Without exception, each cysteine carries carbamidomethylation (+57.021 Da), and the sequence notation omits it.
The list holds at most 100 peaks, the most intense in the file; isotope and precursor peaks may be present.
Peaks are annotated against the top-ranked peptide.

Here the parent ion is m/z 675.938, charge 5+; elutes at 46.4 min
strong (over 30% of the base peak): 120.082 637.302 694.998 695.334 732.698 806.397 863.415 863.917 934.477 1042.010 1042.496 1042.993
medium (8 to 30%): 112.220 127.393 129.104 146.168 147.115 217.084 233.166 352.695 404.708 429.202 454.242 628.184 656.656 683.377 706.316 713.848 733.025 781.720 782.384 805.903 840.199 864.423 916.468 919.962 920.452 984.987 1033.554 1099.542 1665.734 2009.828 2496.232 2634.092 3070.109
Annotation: 706.316: y7 | 713.848: y13^2 | 805.903: y15^2 +AI | 863.415: y16^2 +D | 919.962: y17^2 +I | 656.656: y18^3 +E | 1042.010: y19^2 +D | 694.998: y19^3 | 732.698: y20^3 +I | 781.720: y21^3 +F | 429.202: b4 | 637.302: b6 +HA | 934.477: b9 +PSI | 1033.554: b10 +V | 916.468: b9-H2O | 120.082: immonium F | 695.334: y19^3 isotope | 863.917: y16^2 isotope | 864.423: y16^2 2nd isotope
Likeliest peptide: VAEEHAPSIVFIDEIDAIGTKRYDSNSGGER
Confidence in the match: 90%
Formula: C145H227N41O52; Cleavages seen: 12 of 30; Source protein: 26S proteasome regulatory subunit 4 (PSMC1, P62191); Position in protein: 273-303; Stretches of unproven order: V1-E4, H5-A6, P7-I9, A17-I18, G19-D24, S25-R31

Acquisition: This sample is of Homo sapiens origin. Protein digestion was performed with trypsin. The experiment used HCD for fragmentation.